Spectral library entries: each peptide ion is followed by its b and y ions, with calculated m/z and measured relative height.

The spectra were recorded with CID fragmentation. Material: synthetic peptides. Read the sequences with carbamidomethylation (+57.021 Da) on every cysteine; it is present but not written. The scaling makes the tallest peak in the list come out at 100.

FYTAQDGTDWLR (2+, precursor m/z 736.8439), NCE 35
288.203, Intensität 11 = y2+
311.139, Intensität 26 = b2+
412.187, Intensität 22 = b3+
431.706, Intensität 33 = y7++
474.282, Intensität 37 = y3+
483.224, Intensität 11 = b4+
495.736, Intensität 37 = y8++
531.254, Intensität 15 = y9++
581.778, Intensität 48 = y10++
589.309, Intensität 30 = y4+
611.282, Intensität 33 = b5+
663.310, Intensität 11 = y11++
690.357, Intensität 33 = y5+
726.309, Intensität 30 = b6+
747.378, Intensität 74 = y6+
783.331, Intensität 7 = b7+
862.405, Intensität 85 = y7+
884.378, Intensität 11 = b8+
990.464, Intensität 59 = y8+
999.405, Intensität 19 = b9+
1061.501, Intensität 70 = y9+
1162.549, Intensität 100 = y10+
1185.485, Intensität 11 = b10+
1298.569, Intensität 22 = b11+

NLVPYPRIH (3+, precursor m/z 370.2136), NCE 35
228.134, Intensität 21 = b2+
327.203, Intensität 11 = b3+
343.193, Intensität 1 = y5++
391.719, Intensität 72 = y6++
441.253, Intensität 100 = y7++
497.795, Intensität 4 = y8++
522.315, Intensität 3 = y4+

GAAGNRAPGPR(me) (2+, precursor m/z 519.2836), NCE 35
189.135, Intensität 5 = y1+
286.187, Intensität 2 = y2+
334.204, Intensität 3 = y6++
343.209, Intensität 4 = y3+
348.183, Intensität 2 = b8++
371.167, Intensität 2 = b5+
376.694, Intensität 2 = b9++
391.225, Intensität 2 = y7++
419.736, Intensität 3 = y8++
425.220, Intensität 4 = b10++
440.262, Intensität 43 = y4+
455.254, Intensität 6 = y9++
490.773, Intensität 21 = y10++
511.299, Intensität 100 = y5+
527.268, Intensität 12 = b6+
598.306, Intensität 18 = b7+
695.358, Intensität 3 = b8+
752.380, Intensität 9 = b9+
838.464, Intensität 2 = y8+
849.433, Intensität 10 = b10+

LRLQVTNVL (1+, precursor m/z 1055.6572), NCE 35
383.277, Intensität 3 = b3+
511.335, Intensität 4 = b4+
610.404, Intensität 3 = b5+
711.451, Intensität 2 = b6+
825.494, Intensität 17 = b7+
924.562, Intensität 22 = b8+
942.573, Intensität 100 = y8+

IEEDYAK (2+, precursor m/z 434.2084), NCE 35
147.113, Intensität 1 = y1+
243.134, Intensität 36 = b2+
372.177, Intensität 2 = b3+
377.666, Intensität 1 = y6++
381.213, Intensität 6 = y3+
487.203, Intensität 3 = b4+
496.240, Intensität 6 = y4+
625.283, Intensität 100 = y5+
721.304, Intensität 2 = b6+
754.325, Intensität 31 = y6+

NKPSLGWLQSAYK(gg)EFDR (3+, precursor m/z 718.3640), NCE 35
243.145, Intensität 5 = b2+
290.146, Intensität 3 = y2+
392.211, Intensität 1 = b7++
404.701, Intensität 3 = y5++
427.230, Intensität 1 = b4+
437.214, Intensität 8 = y3+
448.753, Intensität 2 = b8++
486.233, Intensität 10 = y6++
512.782, Intensität 4 = b9++
521.751, Intensität 6 = y7++
540.314, Intensität 3 = b5+
556.298, Intensität 3 = b10++
565.267, Intensität 10 = y8++
566.257, Intensität 16 = y4+
591.817, Intensität 3 = b11++
597.336, Intensität 3 = b6+
629.297, Intensität 4 = y9++
673.349, Intensität 3 = b12++
685.839, Intensität 8 = y10++
778.878, Intensität 4 = y11++
783.415, Intensität 10 = b7+
794.418, Intensität 8 = b13++
807.389, Intensität 8 = y12++
808.395, Intensität 16 = y5+
858.939, Intensität 6 = b14++
863.931, Intensität 2 = y13++
896.499, Intensität 6 = b8+
907.447, Intensität 3 = y14++
932.473, Intensität 5 = b15++
955.973, Intensität 100 = y15++
971.458, Intensität 18 = y6+
989.987, Intensität 5 = b16++
1020.021, Intensität 4 = y16++
1024.557, Intensität 4 = b9+
1042.495, Intensität 7 = y7+
1111.589, Intensität 2 = b10+
1129.527, Intensität 12 = y8+
1182.627, Intensität 3 = b11+
1257.586, Intensität 4 = y9+
1345.690, Intensität 2 = b12+